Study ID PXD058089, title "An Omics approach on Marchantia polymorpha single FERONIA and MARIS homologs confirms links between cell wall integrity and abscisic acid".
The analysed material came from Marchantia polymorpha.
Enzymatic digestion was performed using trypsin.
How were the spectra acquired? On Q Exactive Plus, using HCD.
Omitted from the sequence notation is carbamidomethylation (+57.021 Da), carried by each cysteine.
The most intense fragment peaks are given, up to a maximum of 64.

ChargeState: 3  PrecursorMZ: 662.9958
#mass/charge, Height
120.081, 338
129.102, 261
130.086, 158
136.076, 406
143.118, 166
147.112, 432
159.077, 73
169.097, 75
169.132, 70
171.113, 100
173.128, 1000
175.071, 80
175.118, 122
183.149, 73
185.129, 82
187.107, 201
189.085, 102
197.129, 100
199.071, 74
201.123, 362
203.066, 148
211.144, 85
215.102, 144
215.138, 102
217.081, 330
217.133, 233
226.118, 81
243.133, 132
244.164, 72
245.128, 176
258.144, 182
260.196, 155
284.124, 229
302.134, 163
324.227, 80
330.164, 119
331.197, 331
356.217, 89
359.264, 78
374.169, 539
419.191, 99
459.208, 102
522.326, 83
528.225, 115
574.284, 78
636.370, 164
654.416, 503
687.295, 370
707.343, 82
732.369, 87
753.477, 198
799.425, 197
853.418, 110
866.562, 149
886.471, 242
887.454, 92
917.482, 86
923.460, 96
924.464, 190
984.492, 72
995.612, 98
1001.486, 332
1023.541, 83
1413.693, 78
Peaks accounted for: 147.112 y1 +K; 260.196 y2 +I; 359.264 y3 +V; 522.326 y4 +Y; 636.370 y5 +N; 799.425 y6 +Y; 886.471 y7 +S; 1001.486 y8 +D; 1413.693 y12; 707.343 y12(2+); 201.123 b2 +SL; 574.284 b5 +PFE; 129.102 y1-18; 130.086 y1-17; 173.128 a2; 284.124 int. VDS-18; 302.134 int. VDS; 374.169 int. PFE; 528.225 int. PTDVD; 687.295 int. PFEPTD; 120.081 immonium F; 136.076 immonium Y
Call: SLPFEPTDVDSYNYVIK (confidence 0.99)
Modified residues: none | Formula: C92H135N19O30 | Precursor error: +1.7 ppm | Share of listed intensity explained: 51% | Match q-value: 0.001